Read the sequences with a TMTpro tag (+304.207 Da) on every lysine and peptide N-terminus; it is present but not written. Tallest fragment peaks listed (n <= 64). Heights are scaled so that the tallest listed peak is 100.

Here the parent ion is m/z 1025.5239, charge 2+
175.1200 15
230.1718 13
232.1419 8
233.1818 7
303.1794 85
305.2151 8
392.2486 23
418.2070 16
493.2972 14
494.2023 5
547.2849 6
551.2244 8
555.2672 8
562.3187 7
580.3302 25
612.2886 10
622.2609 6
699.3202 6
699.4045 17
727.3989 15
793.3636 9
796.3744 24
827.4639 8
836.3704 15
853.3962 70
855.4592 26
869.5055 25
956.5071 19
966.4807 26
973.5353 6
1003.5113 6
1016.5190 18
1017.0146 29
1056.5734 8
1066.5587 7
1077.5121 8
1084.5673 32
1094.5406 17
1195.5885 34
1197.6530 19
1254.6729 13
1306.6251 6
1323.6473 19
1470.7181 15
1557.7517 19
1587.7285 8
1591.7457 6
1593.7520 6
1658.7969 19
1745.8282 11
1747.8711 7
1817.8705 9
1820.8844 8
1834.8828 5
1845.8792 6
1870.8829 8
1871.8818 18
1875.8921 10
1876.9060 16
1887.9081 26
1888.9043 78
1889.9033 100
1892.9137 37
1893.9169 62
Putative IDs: {"STSFQTQLGPSGHDAGR": "99%"}
Modifications: only the fixed ones
Mass error: +6.4 ppm
Share of listed intensity explained: 59%
Cleavages seen: 16 of 16
Organism: Mus musculus
Order not fixed by the main ion series: none
Annotated peaks: y1 (175.1200), y2 (232.1419), y3 (303.1794), y4 (418.2070), y5 (555.2672), y6 (612.2886), y7 (699.3202), y8 (796.3744), y9 (853.3962), y10 (966.4807), y11 (1094.5406), y12 (1195.5885), y13 (1323.6473), y14 (1470.7181), y15 (1557.7517), y16 (1658.7969), b1 (392.2486), b2 (493.2972), b3 (580.3302), b4 (727.3989), b5 (855.4592), b6 (956.5071), b7 (1084.5673), b8 (1197.6530), b9 (1254.6729), b14 (1747.8711), y9-NH3 (836.3704), y11-NH3 (1077.5121), y13-NH3 (1306.6251), b3-H2O (562.3187), b7-H2O (1066.5587), a4 (699.4045), a5 (827.4639), a7 (1056.5734), prec-H2O++ (1016.5190), prec-NH3++ (1017.0146), int(PSGHD) (494.2023), cleaved tag (305.2151)

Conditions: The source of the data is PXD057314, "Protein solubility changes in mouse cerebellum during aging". Source species: Mus musculus. Proteins were subjected to digestion with trypsin. MS instrument: Orbitrap Exploris 480 | fragmentation: HCD.